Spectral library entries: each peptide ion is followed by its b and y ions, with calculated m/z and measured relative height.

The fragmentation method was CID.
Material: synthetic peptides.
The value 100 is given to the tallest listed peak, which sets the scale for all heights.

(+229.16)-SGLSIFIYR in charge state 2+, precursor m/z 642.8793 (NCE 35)
317.202 | 12% b1
338.182 | 6% y2
374.224 | 11% b2
399.729 | 2% y6(2+)
451.266 | 7% y3
487.308 | 17% b3
574.340 | 25% b4
598.335 | 13% y4
687.424 | 63% b5
711.419 | 7% y5
798.451 | 28% y6
834.492 | 100% b6
911.535 | 9% y7
947.576 | 78% b7
968.556 | 34% y8
1110.640 | 40% b8

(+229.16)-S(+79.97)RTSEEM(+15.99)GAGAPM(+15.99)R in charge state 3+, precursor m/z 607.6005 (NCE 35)
175.119 | 2% y1
210.107 | 1% y3(2+)
245.626 | 1% y4(2+)
274.136 | 1% y5(2+)
277.138 | 3% b2(2+)
322.154 | 3% y2
327.662 | 2% b3(2+)
338.166 | 4% y7(2+)
371.178 | 1% b4(2+)
397.169 | 5% b1
411.683 | 2% y8(2+)
419.207 | 15% y3
435.700 | 10% b5(2+)
476.205 | 3% y9(2+)
490.244 | 5% y4
500.221 | 27% b6(2+)
540.726 | 3% y10(2+)
547.266 | 100% y5
573.739 | 22% b7(2+)
584.242 | 3% y11(2+)
618.303 | 10% y6
634.766 | 4% y12(2+)
637.768 | 34% b9(2+)
654.317 | 3% b3
666.279 | 6% b10(2+)
675.324 | 26% y7
701.797 | 35% b11(2+)
712.816 | 11% y13(2+)
741.349 | 1% b4
750.324 | 1% b12(2+)
822.360 | 15% y8
823.841 | 9% b13(2+)
870.392 | 3% b5
951.402 | 8% y9
999.435 | 4% b6
1080.445 | 2% y10
1167.477 | 4% y11

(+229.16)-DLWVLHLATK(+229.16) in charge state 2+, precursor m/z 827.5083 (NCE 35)
345.197 | 32% b1
376.276 | 24% y1
399.755 | 2% y5(2+)
456.297 | 2% y6(2+)
458.281 | 30% b2
477.323 | 38% y2
497.290 | 3% b6(2+)
505.832 | 3% y7(2+)
548.361 | 75% y3
553.832 | 2% b7(2+)
589.350 | 2% b8(2+)
598.871 | 4% y8(2+)
639.874 | 1% b9(2+)
644.361 | 67% b3
655.413 | 23% y9(2+)
661.445 | 65% y4
743.429 | 92% b4
798.503 | 100% y5
856.513 | 83% b5
911.588 | 76% y6
993.572 | 50% b6
1010.656 | 39% y7
1106.656 | 40% b7
1177.693 | 25% b8
1196.735 | 29% y8
1278.741 | 6% b9
1309.819 | 21% y9

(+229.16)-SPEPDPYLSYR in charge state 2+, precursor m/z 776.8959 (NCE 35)
317.202 | 8% b1
505.751 | 1% y8(2+)
543.298 | 8% b3
755.377 | 83% b5
798.414 | 100% y6
1010.494 | 7% y8
1015.493 | 1% b7
1128.578 | 2% b8
1236.589 | 10% y10
1378.673 | 1% b10

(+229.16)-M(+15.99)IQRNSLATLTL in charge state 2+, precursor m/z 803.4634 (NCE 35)
544.808 | 7% b7(2+)
580.326 | 14% b8(2+)
631.403 | 43% y6
687.392 | 64% b10(2+)
737.916 | 100% b11(2+)

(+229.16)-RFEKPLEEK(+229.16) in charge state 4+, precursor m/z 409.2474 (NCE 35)
193.639 | 2% b1(2+)
253.163 | 1% y2(2+)
267.173 | 1% b2(2+)
296.515 | 4% b5(3+)
317.684 | 3% y3(2+)
324.869 | 100% y6(3+)
331.695 | 16% b3(2+)
334.210 | 13% b6(3+)
367.883 | 40% y7(3+)
374.226 | 2% y4(2+)
376.276 | 80% y1
377.224 | 38% b7(3+)
386.271 | 4% b1
395.742 | 21% b4(2+)
420.238 | 24% b8(3+)
422.753 | 2% y5(2+)
444.269 | 5% b5(2+)
486.800 | 37% y6(2+)
500.811 | 40% b6(2+)
505.318 | 68% y2
533.340 | 4% b2
551.321 | 2% y7(2+)
565.332 | 31% b7(2+)
629.853 | 2% b8(2+)
634.361 | 16% y3
662.382 | 1% b3

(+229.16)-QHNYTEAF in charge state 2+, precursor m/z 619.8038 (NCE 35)
237.123 | 3% y2
358.229 | 2% b1
366.166 | 1% y3
386.701 | 18% b4(2+)
437.224 | 10% b5(2+)
467.214 | 4% y4
495.288 | 9% b2
501.746 | 69% b6(2+)
537.264 | 100% b7(2+)
609.331 | 6% b3
744.320 | 2% y6
772.394 | 20% b4
873.442 | 9% b5
881.379 | 1% y7
1002.484 | 4% b6

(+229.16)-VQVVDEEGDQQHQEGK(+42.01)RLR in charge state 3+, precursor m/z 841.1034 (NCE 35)
288.203 | 1% y2
329.239 | 6% b1
400.741 | 4% y6(2+)
457.297 | 10% b2
533.299 | 4% y8(2+)
556.366 | 8% b3
597.329 | 4% y9(2+)
614.410 | 3% y4
655.434 | 12% b4
661.358 | 100% y10(2+)
671.431 | 15% y5
718.871 | 3% y11(2+)
747.382 | 33% y12(2+)
770.461 | 44% b5
797.389 | 11% b12(2+)
800.474 | 4% y6
811.903 | 15% y13(2+)
861.418 | 9% b13(2+)
876.425 | 49% y14(2+)
899.504 | 8% b6
925.940 | 13% b14(2+)
933.938 | 4% y15(2+)
954.450 | 1% b15(2+)
983.472 | 7% y16(2+)
1028.546 | 11% b7
1033.006 | 8% y17(2+)
1039.503 | 3% b16(2+)
1065.591 | 1% y8
1085.568 | 3% b8
1097.036 | 12% y18(2+)
1117.554 | 8% b17(2+)
1174.096 | 13% b18(2+)
1200.595 | 34% b9
1321.708 | 3% y10
1328.653 | 2% b10
1456.712 | 3% b11

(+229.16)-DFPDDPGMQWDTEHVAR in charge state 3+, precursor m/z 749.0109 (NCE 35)
246.156 | 1% y2
345.197 | 7% b1
356.690 | 2% y6(2+)
414.204 | 5% y7(2+)
482.283 | 6% y4
492.266 | 4% b2
507.244 | 5% y8(2+)
571.273 | 2% y9(2+)
611.326 | 4% y5
636.793 | 4% y10(2+)
665.304 | 3% y11(2+)
704.345 | 12% b4
712.374 | 9% y6
713.830 | 100% y12(2+)
771.344 | 5% y13(2+)
819.372 | 51% b5
827.401 | 13% y7
828.857 | 5% y14(2+)
877.384 | 1% y15(2+)
916.425 | 2% b6
950.904 | 6% b14(2+)
973.446 | 12% b7
1000.438 | 5% b15(2+)
1013.480 | 17% y8
1035.957 | 7% b16(2+)
1104.487 | 6% b8
1141.538 | 5% y9
1232.546 | 5% b9

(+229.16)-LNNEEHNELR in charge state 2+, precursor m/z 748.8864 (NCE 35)
288.203 | 22% y2
334.677 | 2% y5(2+)
343.254 | 19% b1
399.199 | 42% y6(2+)
417.246 | 11% y3
457.297 | 20% b2
463.720 | 6% y7(2+)
520.741 | 7% y8(2+)
531.289 | 30% y4
540.767 | 27% b7(2+)
571.340 | 11% b3
577.763 | 2% y9(2+)
605.289 | 72% b8(2+)
661.831 | 36% b9(2+)
668.347 | 80% y5
700.383 | 78% b4
797.390 | 20% y6
829.425 | 100% b5
926.433 | 14% y7
966.484 | 25% b6
1040.476 | 18% y8
1080.527 | 4% b7
1154.518 | 59% y9
1209.570 | 42% b8
1322.654 | 67% b9

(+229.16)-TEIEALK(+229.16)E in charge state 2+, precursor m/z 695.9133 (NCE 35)
331.218 | 14% b1
460.260 | 56% b2
505.318 | 27% y2
530.808 | 1% y7(2+)
573.345 | 23% b3
618.402 | 26% y3
622.387 | 100% b7(2+)
689.440 | 26% y4
702.387 | 24% b4
773.424 | 18% b5
818.482 | 22% y5
886.508 | 13% b6
931.566 | 18% y6
1060.609 | 7% y7

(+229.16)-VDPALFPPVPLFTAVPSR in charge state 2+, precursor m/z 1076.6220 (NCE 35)
329.239 | 3% b1
359.204 | 4% y3
444.266 | 64% b2
541.318 | 2% b3
612.355 | 8% b4
630.357 | 2% y6
640.872 | 5% y12(2+)
725.440 | 34% b5
777.425 | 2% y7
872.508 | 59% b6
969.561 | 3% b7
987.562 | 10% y9
1165.682 | 7% b9
1183.683 | 5% y11
1280.736 | 100% y12
1375.819 | 1% b11
1427.805 | 34% y13
1540.889 | 7% y14
1611.926 | 2% y15
1708.979 | 83% y16
1794.040 | 6% b15
1824.005 | 7% y17